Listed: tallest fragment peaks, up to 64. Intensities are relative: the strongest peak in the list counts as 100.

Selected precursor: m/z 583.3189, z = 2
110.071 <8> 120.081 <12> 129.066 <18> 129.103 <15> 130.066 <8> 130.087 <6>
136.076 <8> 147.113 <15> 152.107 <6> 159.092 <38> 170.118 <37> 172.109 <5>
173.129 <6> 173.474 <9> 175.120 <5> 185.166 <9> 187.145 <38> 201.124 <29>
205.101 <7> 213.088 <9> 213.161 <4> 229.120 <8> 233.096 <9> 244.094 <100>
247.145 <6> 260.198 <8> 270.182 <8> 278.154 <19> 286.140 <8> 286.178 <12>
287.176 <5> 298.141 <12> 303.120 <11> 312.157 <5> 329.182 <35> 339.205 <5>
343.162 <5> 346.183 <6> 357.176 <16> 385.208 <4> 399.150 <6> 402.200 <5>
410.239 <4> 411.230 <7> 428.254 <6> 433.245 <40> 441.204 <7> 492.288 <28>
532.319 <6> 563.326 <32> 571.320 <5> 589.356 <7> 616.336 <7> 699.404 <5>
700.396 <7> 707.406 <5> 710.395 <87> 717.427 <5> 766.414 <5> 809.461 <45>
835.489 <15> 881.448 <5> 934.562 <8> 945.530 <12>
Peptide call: AGDLVFAK(hib)MK
Conf.: fairly high
Competing matches: none found
Modifications: hydroxyisobutyrylation on K8 | Elemental formula: C53H88N12O15S | Precursor mass error: +1.7 ppm | Intensity explained: 60% | Protein match: Hepatoma-derived growth factor-related protein 3 (Hdgfl3, Q9JMG7) | Stretches of unproven order: A1-G2
Assigned peaks:
147.11  y1+
278.15  y2+
492.29  y3+
563.33  y4+
710.40  y5+
809.46  y6+
129.07  b2+
244.09  b3+
357.18  b4+
129.10  y1-H2O+
130.09  y1-NH3+
329.18  a4+
185.17  int(LV-CO)
201.12  int(DL-CO)
213.16  int(LV)
229.12  int(DL)
247.15  int(VF)
286.14  int(GDL)
286.18  int(AK(hib))
346.18  int(K(hib)M)
385.21  int(GDLV)
433.25  int(FAK(hib))
532.32  int(VFAK(hib))
120.08  imm(F)

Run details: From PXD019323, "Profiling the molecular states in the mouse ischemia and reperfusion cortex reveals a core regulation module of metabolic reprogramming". This sample is of Mus musculus origin. The proteins had been digested by trypsin. Spectra were acquired by HCD fragmentation; the instrument was Q Exactive Plus.